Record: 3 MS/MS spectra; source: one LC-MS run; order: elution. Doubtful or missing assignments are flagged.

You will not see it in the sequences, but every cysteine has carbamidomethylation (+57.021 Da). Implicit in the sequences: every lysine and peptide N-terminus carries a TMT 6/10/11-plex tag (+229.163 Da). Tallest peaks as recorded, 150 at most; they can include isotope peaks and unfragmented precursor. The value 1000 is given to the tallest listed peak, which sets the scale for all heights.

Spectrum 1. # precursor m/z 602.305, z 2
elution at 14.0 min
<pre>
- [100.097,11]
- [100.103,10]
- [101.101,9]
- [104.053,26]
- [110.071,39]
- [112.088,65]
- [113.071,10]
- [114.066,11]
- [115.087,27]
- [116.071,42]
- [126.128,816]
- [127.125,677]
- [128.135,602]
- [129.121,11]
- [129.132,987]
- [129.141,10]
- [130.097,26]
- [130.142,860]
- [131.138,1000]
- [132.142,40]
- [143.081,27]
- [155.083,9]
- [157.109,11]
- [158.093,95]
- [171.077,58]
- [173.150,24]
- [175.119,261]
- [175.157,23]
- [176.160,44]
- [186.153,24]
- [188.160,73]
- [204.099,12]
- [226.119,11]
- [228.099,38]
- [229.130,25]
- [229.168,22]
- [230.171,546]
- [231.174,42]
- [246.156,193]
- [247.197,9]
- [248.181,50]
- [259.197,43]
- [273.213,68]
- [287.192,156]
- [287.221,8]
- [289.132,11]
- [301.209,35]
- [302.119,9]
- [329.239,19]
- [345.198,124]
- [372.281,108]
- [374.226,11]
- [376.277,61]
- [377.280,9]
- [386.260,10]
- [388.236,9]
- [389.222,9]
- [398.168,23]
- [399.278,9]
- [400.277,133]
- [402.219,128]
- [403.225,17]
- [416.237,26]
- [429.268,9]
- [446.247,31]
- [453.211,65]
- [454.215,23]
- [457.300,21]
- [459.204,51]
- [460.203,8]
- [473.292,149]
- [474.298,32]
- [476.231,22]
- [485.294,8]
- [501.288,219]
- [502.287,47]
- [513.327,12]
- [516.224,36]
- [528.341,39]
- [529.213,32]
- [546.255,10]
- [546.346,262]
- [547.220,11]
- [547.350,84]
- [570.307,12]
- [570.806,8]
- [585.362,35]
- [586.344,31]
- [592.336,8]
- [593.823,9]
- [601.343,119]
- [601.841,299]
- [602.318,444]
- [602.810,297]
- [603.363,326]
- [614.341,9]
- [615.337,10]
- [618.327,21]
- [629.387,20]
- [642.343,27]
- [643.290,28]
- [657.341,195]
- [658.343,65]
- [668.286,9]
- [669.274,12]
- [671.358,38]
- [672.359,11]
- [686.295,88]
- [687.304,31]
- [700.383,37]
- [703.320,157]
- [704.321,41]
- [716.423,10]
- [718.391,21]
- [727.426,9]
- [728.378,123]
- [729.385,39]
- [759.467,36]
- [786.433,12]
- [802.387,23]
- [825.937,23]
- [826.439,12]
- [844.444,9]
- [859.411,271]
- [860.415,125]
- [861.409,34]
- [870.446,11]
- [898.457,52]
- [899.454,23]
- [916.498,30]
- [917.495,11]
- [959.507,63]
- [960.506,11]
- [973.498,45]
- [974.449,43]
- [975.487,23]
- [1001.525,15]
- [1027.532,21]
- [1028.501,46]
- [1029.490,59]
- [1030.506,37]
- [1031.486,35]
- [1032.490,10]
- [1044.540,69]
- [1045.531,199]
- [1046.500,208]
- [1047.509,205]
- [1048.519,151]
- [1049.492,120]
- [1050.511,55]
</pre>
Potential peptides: {"DGVP[Oxidation]GGP[Oxidation]GMR": 0.75, "something else": 0.25}
Matched peaks: y1 (175.119) | y4 (476.231) | y7 (703.320) | y8 (802.387) | y9 (859.411) | b1 (345.198) | b2 (402.219) | b3 (501.288) | b4 (614.341) | b5 (671.358) | b6 (728.378) | b8 (898.457) | b9 (1029.490) | y1-H2O (157.109) | y1-NH3 (158.093) | y2-NH3 (289.132) | y4-NH3 (459.204) | y5-NH3 (516.224) | y7-NH3 (686.295) | a2 (374.226) | a3 (473.292) | a4 (586.344) | a6 (700.383) | int P[Oxidation]GG (228.099) | int P[Oxidation]GM (302.119) | int P[Oxidation]GGP[Oxidation]G (398.168) | int P[Oxidation]GGP[Oxidation]GM (529.213) | imm(M) (104.053) | imm(R-NH3) (112.088) | whole tag (230.171) | reporter ion (126.128) | reporter ion (127.125) | reporter ion (128.135) | reporter ion (129.132) | reporter ion (129.141) | reporter ion (130.142) | reporter ion (131.138) | reporter ion M+1 (132.142) | whole tag M+1 (231.174) | b2 M+1 (403.225) | y4-NH3 M+1 (460.203) | a3 M+1 (474.298) | b3 M+1 (502.287) | b5 M+1 (672.359) | y7-NH3 M+1 (687.304) | y7 M+1 (704.321) | b6 M+1 (729.385) | y9 M+1 (860.415) | b8 M+1 (899.454)

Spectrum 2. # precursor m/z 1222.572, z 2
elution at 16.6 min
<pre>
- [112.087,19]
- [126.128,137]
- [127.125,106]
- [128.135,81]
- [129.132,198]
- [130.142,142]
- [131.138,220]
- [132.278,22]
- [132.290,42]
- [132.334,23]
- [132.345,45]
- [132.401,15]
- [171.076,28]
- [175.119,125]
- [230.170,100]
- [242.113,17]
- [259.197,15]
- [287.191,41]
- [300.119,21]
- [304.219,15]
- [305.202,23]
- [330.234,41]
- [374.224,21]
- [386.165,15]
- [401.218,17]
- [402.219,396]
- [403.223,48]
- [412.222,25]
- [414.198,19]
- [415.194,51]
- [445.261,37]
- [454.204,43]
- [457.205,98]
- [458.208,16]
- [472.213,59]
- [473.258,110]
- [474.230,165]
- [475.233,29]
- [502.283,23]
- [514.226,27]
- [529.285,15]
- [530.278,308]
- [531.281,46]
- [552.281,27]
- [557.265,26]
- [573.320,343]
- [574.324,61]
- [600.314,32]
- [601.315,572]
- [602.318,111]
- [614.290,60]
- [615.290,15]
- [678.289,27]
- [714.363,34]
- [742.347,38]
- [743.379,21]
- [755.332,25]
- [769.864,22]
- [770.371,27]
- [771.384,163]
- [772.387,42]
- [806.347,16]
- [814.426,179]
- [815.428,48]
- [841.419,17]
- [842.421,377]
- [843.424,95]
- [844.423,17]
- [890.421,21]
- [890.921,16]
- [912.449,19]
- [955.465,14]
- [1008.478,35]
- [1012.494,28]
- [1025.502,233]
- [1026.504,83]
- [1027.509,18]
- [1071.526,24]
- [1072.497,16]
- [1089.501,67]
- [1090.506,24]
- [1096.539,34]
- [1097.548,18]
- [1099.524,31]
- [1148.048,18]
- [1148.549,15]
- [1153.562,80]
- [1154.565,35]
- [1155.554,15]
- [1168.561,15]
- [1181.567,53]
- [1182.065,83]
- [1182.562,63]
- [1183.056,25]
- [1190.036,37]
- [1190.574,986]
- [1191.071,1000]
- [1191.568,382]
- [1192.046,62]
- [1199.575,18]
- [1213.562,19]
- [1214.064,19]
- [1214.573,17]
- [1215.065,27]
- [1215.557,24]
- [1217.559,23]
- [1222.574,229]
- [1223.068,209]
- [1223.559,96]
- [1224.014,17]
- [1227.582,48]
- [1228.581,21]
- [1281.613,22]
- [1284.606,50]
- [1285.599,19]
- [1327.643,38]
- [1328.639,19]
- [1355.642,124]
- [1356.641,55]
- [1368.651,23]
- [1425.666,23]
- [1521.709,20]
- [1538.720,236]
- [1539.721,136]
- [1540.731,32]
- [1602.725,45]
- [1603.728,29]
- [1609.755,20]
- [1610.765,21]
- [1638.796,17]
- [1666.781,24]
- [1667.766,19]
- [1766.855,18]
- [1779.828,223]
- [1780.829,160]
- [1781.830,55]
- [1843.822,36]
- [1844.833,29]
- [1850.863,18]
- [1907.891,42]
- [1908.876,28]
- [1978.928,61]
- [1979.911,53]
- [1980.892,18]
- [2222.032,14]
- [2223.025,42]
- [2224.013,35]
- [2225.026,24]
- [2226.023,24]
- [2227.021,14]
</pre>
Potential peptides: {"GDAGAP[Oxidation]GAP[Oxidation]GSQGAP[Oxidation]GLQGM[Oxidation]P[Oxidation]GER": 0.75, "something else": 0.25}
Matched peaks: y1 (175.119) | y4 (474.230) | y6 (678.289) | y7 (806.347) | y10 (1089.501) | y12 (1217.559) | y16 (1602.725) | y19 (1843.822) | b1 (287.191) | b2 (402.219) | b3 (473.258) | b4 (530.278) | b5 (601.315) | b6 (714.363) | b7 (771.384) | b8 (842.421) | b9 (955.465) | b10 (1012.494) | b11 (1099.524) | b12 (1227.582) | b13 (1284.606) | b14 (1355.642) | b17 (1638.796) | b18 (1766.855) | y4-NH3 (457.205) | y5-CH4SO (557.265) | y6-CH4SO (614.290) | y7-CH4SO (742.347) | y9-CH4SO (912.449) | y10-CH4SO (1025.502) | y11-CH4SO (1096.539) | y12-CH4SO (1153.562) | y13-CH4SO (1281.613) | y14-CH4SO (1368.651) | y15-CH4SO (1425.666) | y16-CH4SO (1538.720) | y17-CH4SO (1609.755) | y18-CH4SO (1666.781) | y19-CH4SO (1779.828) | y20-CH4SO (1850.863) | y21-CH4SO (1907.891) | y22-CH4SO (1978.928) | a1 (259.197) | a2 (374.224) | a3 (445.261) | a4 (502.283) | a5 (573.320) | a8 (814.426) | a11 (1071.526) | a14 (1327.643) | parent-CH4SO^2+ (1190.574) | parent-H2O^2+ (1213.562) | parent^2+ (1222.574) | int P[Oxidation]G (171.076) | int GAP[Oxidation] (242.113) | int P[Oxidation]GE (300.119) | int P[Oxidation]GSQ (386.165) | int P[Oxidation]GLQ (412.222) | int P[Oxidation]GSQGA (514.226) | imm(R-NH3) (112.087) | whole tag (230.170) | reporter ion (126.128) | reporter ion (127.125) | reporter ion (128.135) | reporter ion (129.132) | reporter ion (130.142) | reporter ion (131.138) | b2 M+1 (403.223) | y4-NH3 M+1 (458.208) | y4 M+1 (475.233) | b4 M+1 (531.281) | a5 M+1 (574.324) | b5 M+1 (602.318) | y6-CH4SO M+1 (615.290) | b7 M+1 (772.387) | a8 M+1 (815.428) | b8 M+1 (843.424) | b8 M+2 (844.423) | y10-CH4SO M+1 (1026.504) | y10-CH4SO M+2 (1027.509) | y10 M+1 (1090.506) | y11-CH4SO M+1 (1097.548) | y12-CH4SO M+1 (1154.565) | parent-CH4SO^2+ M+1 (1191.071) | parent-CH4SO^2+ M+2 (1191.568) | parent-H2O^2+ M+1 (1214.064) | parent-H2O^2+ M+2 (1214.573) | parent-H2O^2+ M+3 (1215.065) | parent^2+ M+1 (1223.068) | b12 M+1 (1228.581) | b13 M+1 (1285.599) | a14 M+1 (1328.639) | b14 M+1 (1356.641) | y16-CH4SO M+1 (1539.721) | y16-CH4SO M+2 (1540.731) | y16 M+1 (1603.728) | y17-CH4SO M+1 (1610.765) | y19-CH4SO M+1 (1780.829) | y19-CH4SO M+2 (1781.830) | y19 M+1 (1844.833)

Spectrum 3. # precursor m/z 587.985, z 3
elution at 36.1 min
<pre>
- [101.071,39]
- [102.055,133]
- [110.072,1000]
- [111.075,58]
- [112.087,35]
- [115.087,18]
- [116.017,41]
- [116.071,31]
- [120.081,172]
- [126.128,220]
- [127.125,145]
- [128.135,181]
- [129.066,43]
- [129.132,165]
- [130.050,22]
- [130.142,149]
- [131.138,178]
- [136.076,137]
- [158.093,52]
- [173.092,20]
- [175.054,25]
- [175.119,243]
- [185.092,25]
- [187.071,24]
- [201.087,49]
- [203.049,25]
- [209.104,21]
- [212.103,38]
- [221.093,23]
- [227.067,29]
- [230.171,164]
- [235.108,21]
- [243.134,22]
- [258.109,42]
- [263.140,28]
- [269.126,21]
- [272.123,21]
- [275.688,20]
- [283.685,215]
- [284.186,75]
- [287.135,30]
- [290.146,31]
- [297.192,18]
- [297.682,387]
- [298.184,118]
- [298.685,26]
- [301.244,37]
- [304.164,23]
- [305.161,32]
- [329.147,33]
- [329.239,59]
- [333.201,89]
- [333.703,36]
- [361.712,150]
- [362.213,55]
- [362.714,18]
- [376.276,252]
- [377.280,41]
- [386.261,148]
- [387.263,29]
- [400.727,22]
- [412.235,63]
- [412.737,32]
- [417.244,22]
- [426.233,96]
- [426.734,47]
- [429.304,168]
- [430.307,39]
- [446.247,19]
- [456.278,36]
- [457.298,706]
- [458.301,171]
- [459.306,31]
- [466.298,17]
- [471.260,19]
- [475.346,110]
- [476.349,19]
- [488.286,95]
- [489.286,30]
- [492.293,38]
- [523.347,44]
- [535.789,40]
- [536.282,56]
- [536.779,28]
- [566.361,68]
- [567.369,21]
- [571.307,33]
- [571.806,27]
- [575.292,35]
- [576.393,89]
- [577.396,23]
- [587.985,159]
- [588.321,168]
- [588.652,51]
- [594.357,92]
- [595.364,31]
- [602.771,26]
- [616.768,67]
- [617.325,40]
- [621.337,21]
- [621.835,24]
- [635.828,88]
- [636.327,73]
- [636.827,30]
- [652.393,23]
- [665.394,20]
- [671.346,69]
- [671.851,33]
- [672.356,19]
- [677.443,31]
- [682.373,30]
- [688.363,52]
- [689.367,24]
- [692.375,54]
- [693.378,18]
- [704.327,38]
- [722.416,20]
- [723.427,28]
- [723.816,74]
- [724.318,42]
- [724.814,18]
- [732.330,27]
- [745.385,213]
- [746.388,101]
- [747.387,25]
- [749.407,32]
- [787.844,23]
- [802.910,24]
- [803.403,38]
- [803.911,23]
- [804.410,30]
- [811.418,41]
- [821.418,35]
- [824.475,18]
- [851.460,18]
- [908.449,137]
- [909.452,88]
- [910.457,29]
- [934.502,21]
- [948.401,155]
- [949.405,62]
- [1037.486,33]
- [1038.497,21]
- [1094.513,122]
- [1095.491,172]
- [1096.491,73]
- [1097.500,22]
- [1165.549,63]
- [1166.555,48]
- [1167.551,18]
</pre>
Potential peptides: {"SRPEELEAEAVFR": 0.90}
Formula: C74[13C]4H125N20[15N]O25 | Intensity explained: 27% | Specificity: one end was not made by the enzyme
Matched peaks: y1 (175.119) | y4 (492.293) | y5 (621.337) | y6 (692.375) | y7 (821.418) | y8 (934.502) | b7^2+ (535.789) | b8^2+ (571.307) | b9^2+ (635.828) | b10^2+ (671.346) | y1-NH3 (158.093) | y2-NH3 (305.161) | y7-H2O (803.403) | b2-NH3 (456.278) | b4-NH3 (682.373) | b5-NH3 (811.418) | parent^3+ (587.985) | imm(E) (102.055) | imm(R-NH3) (112.087) | imm(F) (120.081) | whole tag (230.171) | reporter ion (126.128) | reporter ion (127.125) | reporter ion (128.135) | reporter ion (129.132) | reporter ion (130.142) | reporter ion (131.138) | b8^2+ M+1 (571.806) | parent^3+ M+1 (588.321) | parent^3+ M+2 (588.652) | b9^2+ M+1 (636.327) | b9^2+ M+2 (636.827) | b10^2+ M+1 (671.851) | b10^2+ M+2 (672.356) | y6 M+1 (693.378) | y7-H2O M+1 (804.410)

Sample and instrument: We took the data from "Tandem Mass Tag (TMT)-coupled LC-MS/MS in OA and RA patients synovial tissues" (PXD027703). The sample was taken from Homo sapiens. Sample details: run type: fraction series; material: synovial tissue; mixed groups: rheumatoid arthritis pools and osteoarthritis pools; extract: high pH reversed-phase peptide fraction. Proteins were digested with trypsin. Acquisition: HCD on Q Exactive.